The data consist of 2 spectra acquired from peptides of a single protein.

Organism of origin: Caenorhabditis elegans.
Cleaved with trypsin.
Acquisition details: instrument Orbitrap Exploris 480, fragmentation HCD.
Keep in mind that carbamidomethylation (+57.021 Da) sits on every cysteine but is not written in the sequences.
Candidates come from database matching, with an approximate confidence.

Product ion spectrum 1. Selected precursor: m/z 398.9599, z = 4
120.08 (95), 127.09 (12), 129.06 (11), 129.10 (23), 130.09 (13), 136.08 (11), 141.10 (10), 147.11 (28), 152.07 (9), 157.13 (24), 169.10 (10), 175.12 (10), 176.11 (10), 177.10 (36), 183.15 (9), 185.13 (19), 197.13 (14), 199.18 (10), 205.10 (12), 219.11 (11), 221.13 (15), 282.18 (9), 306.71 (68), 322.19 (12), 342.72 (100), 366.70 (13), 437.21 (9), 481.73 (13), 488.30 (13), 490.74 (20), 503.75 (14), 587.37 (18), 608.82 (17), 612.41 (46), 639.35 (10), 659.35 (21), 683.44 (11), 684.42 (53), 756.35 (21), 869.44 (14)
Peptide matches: {"AGFTPLHLSAQEGHK": "99%"}
Assignments: 147.11 = y1, 756.35 = y7, 869.44 = y8, 503.75 = y9++, 608.82 = y11++, 659.35 = y12++, 129.06 = b2, 129.10 = y1-H2O, 130.09 = y1-NH3, 120.08 = F immonium

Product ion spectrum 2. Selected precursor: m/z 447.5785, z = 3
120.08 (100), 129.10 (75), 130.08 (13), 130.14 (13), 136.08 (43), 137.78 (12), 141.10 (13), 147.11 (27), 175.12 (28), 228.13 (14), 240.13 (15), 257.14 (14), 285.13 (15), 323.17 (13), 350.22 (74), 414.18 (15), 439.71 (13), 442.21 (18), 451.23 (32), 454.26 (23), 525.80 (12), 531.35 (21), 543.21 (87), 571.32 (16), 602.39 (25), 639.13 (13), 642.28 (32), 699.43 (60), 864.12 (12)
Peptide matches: {"HFEEVPAATLVK": "99%"}
Assignments: 147.11 = y1, 531.35 = y5, 602.39 = y6, 699.43 = y7, 350.22 = y7++, 285.13 = b2, 414.18 = b3, 543.21 = b4, 642.28 = b5, 129.10 = y1-H2O, 130.08 = y1-NH3, 257.14 = a2, 240.13 = int PAA, 454.26 = int PAATL, 120.08 = F immonium

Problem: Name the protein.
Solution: AO13 ankyrin (unc-44, Q17343).